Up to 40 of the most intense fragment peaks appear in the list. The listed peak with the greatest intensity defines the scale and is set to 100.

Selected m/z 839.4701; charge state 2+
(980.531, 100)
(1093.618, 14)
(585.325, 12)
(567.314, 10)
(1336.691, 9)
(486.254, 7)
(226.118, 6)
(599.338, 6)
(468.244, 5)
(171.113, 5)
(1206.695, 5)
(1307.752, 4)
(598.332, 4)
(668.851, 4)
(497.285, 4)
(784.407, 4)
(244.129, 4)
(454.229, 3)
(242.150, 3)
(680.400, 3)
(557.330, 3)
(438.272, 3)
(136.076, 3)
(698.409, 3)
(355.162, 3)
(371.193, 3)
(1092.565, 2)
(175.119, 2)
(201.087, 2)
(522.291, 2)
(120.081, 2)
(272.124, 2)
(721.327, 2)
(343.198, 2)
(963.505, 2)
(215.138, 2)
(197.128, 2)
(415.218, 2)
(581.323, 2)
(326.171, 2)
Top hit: VAAETLIPVWTPQPR
Probability correct: 0.99
Molecular formula: C78H124N20O21; Theoretical neutral mass: 1676.9250 Da; Error: +0.4 ppm; Explained intensity: 78%; Bond coverage: 10 of 14; Protein match: Aldehyde dehydrogenase (NAD(+)) (Pden_3898, A1B8X0); Position in protein: 724-738; Residues the ladder does not order: V1-A2, P8-V9, P12-P14
Fragment annotation: y8 = 980.531, y9 = 1093.618, b6 = 585.325, b6-H2O = 567.314, internal-PQ = 226.118, b2 = 171.113, y10 = 1206.695, y11 = 1307.752, y5 = 598.332, y4 = 497.285, y6 = 784.407, b5-H2O = 454.229, b3 = 242.150, b7-H2O = 680.400, a6 = 557.330, b7 = 698.409, b4 = 371.193, y1 = 175.119, internal-AE = 201.087, internal-AAE = 272.124, a4 = 343.198, y8-NH3 = 963.505, internal-TL = 215.138, internal-PV = 197.128, internal-AETL = 415.218

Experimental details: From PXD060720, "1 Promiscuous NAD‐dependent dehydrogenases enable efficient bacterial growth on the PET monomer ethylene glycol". The sample was obtained from Paracoccus denitrificans SD1. Recorded for this sample: material: cells. Protein digestion was performed with trypsin. Instrument: Orbitrap Exploris 480, HCD.